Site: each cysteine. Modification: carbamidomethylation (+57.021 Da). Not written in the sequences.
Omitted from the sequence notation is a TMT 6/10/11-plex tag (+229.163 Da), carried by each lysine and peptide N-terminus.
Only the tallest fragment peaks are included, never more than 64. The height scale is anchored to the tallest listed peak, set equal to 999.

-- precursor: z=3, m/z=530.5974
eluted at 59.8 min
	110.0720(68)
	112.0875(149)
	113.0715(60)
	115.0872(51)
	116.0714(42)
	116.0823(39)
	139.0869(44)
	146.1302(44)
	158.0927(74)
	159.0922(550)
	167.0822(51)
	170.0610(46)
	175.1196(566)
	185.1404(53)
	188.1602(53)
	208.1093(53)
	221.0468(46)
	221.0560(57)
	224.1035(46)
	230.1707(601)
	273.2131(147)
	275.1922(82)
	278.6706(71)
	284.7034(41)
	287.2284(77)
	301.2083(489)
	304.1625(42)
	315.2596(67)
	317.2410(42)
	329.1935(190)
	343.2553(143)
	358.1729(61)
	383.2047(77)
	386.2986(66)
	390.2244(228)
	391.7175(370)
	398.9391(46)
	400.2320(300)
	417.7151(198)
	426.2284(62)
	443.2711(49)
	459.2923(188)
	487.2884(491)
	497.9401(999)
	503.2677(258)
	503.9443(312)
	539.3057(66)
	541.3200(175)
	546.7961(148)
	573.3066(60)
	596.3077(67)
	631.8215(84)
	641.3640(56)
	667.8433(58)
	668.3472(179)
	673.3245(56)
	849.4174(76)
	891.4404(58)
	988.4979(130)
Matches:
* AWPGS(ph)PERAPGR, almost certain
PTMs: phosphorylation on S5
Monoisotopic mass: 1588.7714 Da
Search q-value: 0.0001
Source protein: Voltage-dependent P/Q-type calcium channel subunit alpha-1A (Cacna1a, P97445)
Location: 863-874
Species: Mus musculus
Stretches of unproven order: P3-G4, P6-E7, P10-G11
Assigned peaks: 497.94 [p-H3PO4+++], 230.17 [whole tag], 175.12 [y1], 159.09 [immonium W], 487.29 [b2], 301.21 [b1], 391.72 [y7++], 400.23 [y4], 503.27 [y10-H3PO4++], 329.19 [y3], 459.29 [a2], 668.35 [y6-NH3], 112.09 [immonium R-NH3], 546.80 [b8-H3PO4++], 273.21 [a1], 383.20 [y4-NH3], 158.09 [y1-NH3], 278.67 [y5++], 596.31 [y11-H3PO4++], 539.31 [y5-NH3], 426.23 [y8-H3PO4++], 641.36 [b4]

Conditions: Taxon: Mus musculus. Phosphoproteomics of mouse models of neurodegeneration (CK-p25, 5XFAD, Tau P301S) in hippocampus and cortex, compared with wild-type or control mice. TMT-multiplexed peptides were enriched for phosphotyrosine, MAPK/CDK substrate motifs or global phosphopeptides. Conditions of this sample: method: TMT labelled, phosphopeptide enrichment, LC-MS/MS. The peptides result from digestion with trypsin. Precursor fragmentation: HCD.